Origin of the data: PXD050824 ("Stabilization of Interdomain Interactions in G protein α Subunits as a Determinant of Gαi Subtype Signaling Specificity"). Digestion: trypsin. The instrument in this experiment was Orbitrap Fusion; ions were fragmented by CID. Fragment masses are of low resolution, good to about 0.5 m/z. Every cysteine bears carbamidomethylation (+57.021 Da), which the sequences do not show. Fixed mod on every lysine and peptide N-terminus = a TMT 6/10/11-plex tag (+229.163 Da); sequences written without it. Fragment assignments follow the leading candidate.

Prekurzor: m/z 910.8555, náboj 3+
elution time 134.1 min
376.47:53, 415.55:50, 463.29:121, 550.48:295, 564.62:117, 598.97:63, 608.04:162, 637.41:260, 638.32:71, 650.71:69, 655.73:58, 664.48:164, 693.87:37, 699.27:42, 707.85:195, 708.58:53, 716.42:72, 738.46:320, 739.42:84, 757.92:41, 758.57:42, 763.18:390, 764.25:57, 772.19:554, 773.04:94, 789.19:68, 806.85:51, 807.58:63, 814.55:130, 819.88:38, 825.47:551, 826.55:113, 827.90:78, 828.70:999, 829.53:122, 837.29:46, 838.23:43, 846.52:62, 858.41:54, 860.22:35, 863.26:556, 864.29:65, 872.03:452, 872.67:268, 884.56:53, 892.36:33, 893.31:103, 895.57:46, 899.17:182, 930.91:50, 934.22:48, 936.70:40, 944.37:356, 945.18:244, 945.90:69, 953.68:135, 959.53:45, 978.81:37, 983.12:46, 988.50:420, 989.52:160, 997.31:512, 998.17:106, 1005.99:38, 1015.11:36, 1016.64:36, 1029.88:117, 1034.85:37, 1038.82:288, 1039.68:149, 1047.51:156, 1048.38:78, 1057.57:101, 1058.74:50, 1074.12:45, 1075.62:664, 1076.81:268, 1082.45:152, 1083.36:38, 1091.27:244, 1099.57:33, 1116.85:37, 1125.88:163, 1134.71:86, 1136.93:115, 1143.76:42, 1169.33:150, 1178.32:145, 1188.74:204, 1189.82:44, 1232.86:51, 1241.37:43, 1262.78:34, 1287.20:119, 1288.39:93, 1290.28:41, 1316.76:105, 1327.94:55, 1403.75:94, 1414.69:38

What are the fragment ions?
y2 +SK 463.29
y3 +S 550.48
y4 +S 637.41
y5 +T 738.46
y6 +S 825.47
y7 +Y 988.50
y8 +S 1075.62
y9 +L 1188.74
y10 +Q 1316.76
y11 +S 1403.75
b6^2 564.62
b7^2 +S 608.04
b8 +L 1327.94
b8^2 664.48
b9^2 +S 707.85
b10^2 +Q 772.19
b11^2 +L 828.70
b12^2 +S 872.03
b13^2 +Y 953.68
b14^2 +S 997.31
b15^2 +T 1047.51
b16^2 +S 1091.27
b17^2 +S 1134.71
b18^2 +S 1178.32
y6-18 807.58
y8-18 1057.57
b10-18^2 763.18
b12-18^2 863.26
b15-18^2 1038.82
b17-18^2 1125.88
b18-18^2 1169.33
y4 iso1 638.32
y5 iso1 739.42
y6 iso1 826.55
y7 iso1 989.52
y8-18 iso1 1058.74
y8 iso1 1076.81
y9 iso1 1189.82

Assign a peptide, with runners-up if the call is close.
LKEALNSLSQLSYSTSSSK [almost certain]